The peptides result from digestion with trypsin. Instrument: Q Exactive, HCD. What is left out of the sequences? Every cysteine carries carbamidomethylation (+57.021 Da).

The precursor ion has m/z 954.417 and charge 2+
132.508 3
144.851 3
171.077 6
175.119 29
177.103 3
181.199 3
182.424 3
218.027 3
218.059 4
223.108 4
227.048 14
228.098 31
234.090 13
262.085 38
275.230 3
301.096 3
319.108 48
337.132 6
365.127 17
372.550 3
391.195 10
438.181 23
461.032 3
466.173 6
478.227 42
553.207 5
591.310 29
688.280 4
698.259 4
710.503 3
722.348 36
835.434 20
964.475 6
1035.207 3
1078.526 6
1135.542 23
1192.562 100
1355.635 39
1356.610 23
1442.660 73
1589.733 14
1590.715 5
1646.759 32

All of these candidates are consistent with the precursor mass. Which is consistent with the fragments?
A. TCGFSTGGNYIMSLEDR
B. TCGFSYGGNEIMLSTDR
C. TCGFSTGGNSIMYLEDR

Answer: B
Matched ions (b and y): 9 for A, 18 for B and 9 for C.

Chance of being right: 99%
Fragment assignments:
* 175.119 = y(1)
* 218.059 = internal CG
* 234.090 = a(2)
* 262.085 = b(2)
* 301.096 = b(3)-H2O
* 319.108 = b(3)
* 365.127 = internal CGF
* 391.195 = y(3)
* 438.181 = a(4)
* 466.173 = b(4)
* 478.227 = y(4)
* 553.207 = b(5)
* 591.310 = y(5)
* 698.259 = b(6)-H2O
* 722.348 = y(6)
* 835.434 = y(7)
* 964.475 = y(8)
* 1078.526 = y(9)
* 1135.542 = y(10)
* 1192.562 = y(11)
* 1355.635 = y(12)
* 1442.660 = y(13)
* 1589.733 = y(14)
* 1646.759 = y(15)